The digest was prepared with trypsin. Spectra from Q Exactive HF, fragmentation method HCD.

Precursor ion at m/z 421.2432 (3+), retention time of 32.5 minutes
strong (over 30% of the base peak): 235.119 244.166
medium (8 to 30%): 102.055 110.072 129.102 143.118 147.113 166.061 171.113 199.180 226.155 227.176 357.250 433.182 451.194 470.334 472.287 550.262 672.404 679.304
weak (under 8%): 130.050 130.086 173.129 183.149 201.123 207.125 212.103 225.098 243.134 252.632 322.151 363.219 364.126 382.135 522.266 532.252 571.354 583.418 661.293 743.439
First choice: PHSEVELILPK
Est. probability: 99%
Mods: none | Molecular formula: C58H96N14O17 | Monoisotopic mass: 1260.7078 Da | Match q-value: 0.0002 | Observed mass: 1260.708 Da
Annotated peaks: 147.113 (y(1)), 244.166 (y(2)), 357.250 (y(3)), 470.334 (y(4)), 583.418 (y(5)), 235.119 (b(2)), 322.151 (b(3)), 451.194 (b(4)), 550.262 (b(5)), 679.304 (b(6)), 129.102 (y(1)-H2O), 130.086 (y(1)-NH3), 226.155 (y(2)-H2O), 433.182 (b(4)-H2O), 532.252 (b(5)-H2O), 661.293 (b(6)-H2O), 207.125 (a(2)), 522.266 (a(5)), 199.180 (LI-CO internal), 225.098 (HS internal), 227.176 (LI internal), 243.134 (EL internal), 102.055 (E immonium), 110.072 (H immonium)